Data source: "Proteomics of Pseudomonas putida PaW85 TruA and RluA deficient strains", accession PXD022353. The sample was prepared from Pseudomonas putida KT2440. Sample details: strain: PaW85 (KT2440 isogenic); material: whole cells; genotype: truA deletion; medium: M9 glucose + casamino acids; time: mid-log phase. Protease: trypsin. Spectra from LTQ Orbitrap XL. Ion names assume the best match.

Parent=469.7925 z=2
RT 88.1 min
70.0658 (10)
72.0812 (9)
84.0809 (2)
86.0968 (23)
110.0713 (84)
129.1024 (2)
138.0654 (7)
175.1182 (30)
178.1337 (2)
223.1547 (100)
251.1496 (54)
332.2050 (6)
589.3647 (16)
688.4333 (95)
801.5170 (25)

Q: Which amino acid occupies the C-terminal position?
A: The residue is arginine (R).

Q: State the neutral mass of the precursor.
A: The calculation (m/z − 1.00728) × 2 returns 937.570 Da.

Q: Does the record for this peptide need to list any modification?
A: Nope.

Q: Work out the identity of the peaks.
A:
- imm(V), 72.0812
- imm(L/I), 86.0968
- imm(H), 110.0713
- y1, 175.1182
- a2, 223.1547
- b2, 251.1496
- b3-H2O, 332.2050
- y5, 589.3647
- y6, 688.4333
- y7, 801.5170

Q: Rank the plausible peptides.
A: HIVTLLSR 0.99

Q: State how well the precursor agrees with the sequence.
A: With a calculated m/z of 469.7927, the error comes to -0.5 ppm.

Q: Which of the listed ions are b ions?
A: b2.

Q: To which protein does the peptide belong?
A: Phosphoserine phosphatase (serB, Q88DB8), residues 109 to 116.

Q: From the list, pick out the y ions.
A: y1, y5, y6 and y7.